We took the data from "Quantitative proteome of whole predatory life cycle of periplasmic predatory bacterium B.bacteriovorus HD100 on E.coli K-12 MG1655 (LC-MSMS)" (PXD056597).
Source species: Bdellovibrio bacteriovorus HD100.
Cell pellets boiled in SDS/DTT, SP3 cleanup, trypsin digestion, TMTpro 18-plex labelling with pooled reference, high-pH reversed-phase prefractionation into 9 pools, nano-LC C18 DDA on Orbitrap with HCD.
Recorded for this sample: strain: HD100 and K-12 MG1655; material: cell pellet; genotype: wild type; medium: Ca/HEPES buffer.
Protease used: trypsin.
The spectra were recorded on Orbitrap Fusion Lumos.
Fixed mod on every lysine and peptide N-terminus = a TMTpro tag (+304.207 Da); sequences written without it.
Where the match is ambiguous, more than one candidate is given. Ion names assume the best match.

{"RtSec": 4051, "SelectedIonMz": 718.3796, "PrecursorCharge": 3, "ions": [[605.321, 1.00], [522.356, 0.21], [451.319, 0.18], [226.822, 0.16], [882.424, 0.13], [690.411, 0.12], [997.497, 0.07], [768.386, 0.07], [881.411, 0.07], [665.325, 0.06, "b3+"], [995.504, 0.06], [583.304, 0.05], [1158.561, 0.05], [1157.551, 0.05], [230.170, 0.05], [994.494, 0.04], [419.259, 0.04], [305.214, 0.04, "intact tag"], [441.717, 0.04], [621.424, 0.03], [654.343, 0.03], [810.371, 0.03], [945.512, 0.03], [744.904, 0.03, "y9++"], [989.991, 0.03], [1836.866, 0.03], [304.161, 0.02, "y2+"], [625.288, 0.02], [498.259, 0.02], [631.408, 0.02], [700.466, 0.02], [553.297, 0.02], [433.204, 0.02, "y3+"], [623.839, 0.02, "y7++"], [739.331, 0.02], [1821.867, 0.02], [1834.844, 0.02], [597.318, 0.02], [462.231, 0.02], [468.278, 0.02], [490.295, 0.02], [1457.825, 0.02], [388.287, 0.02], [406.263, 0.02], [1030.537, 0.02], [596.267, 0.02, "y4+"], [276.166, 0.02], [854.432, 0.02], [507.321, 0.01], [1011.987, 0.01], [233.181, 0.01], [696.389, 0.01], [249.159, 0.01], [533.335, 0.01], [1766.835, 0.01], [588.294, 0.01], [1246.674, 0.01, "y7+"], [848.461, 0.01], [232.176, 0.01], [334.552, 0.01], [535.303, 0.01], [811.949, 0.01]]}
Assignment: MNDIEAFKYEER (0.90)
Modified residues: only the fixed ones | Elemental formula: C83[13C]14H151N19[15N]4O29S | Matched intensity: 7% | Bond coverage: 5 of 11 | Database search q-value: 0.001 | Observed mass: 2152.117 Da
Likely also present: YDANNIYLAANYGETR, charge 3, m/z 718.02; its peaks: y2+ 276.166, y4+ 462.231, b2+ 583.304, b3+ 654.343, y6+ 739.331, b4+ 768.386, y7+ 810.371, y8+ 881.411, b5+ 882.424, y9+ 994.494, b6+ 995.504, y10+ 1157.551